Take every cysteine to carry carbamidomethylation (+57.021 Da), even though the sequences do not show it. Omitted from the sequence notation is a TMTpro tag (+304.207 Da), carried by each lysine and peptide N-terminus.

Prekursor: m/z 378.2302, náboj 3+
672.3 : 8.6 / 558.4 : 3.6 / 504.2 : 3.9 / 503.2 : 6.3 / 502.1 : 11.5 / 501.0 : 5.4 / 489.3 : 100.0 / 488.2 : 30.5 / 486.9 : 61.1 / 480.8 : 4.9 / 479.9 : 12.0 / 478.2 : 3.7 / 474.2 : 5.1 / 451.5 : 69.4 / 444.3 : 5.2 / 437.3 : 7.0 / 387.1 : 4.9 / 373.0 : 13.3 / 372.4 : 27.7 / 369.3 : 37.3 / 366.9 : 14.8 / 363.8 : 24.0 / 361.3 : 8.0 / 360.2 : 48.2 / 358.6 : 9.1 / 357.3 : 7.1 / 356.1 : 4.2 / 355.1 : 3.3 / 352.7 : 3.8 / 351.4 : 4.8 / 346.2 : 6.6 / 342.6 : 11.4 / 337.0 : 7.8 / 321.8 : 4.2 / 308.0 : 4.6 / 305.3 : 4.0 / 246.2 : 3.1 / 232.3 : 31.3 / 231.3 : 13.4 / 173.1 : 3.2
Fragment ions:
232.3: y2
474.2: y4
672.3: y6
337.0: y6^2
231.3: b1^2
558.4: b2
387.1: b4^2
451.5: b5^2
479.9: b6^2
372.4: p-H2O^3
ID: RPTLEGR, highly likely
Modified residues: only the fixed ones; Formula: C42[13C]7H86N14[15N]2O14; Calculated mass: 1131.6685 Da; Precursor mass error: +0.2 ppm; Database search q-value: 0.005; Protein: Midasin (MDN1, Q9NU22); Location: 537-543; Measured neutral mass: 1131.669 Da; Order taken from the database: none

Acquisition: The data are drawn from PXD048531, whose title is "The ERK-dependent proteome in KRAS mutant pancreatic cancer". Sample origin: Homo sapiens. Digestion enzyme: trypsin. Run on Orbitrap Fusion Lumos, fragmented with CID. Low-resolution MS/MS; allow 0.5 m/z on fragment masses.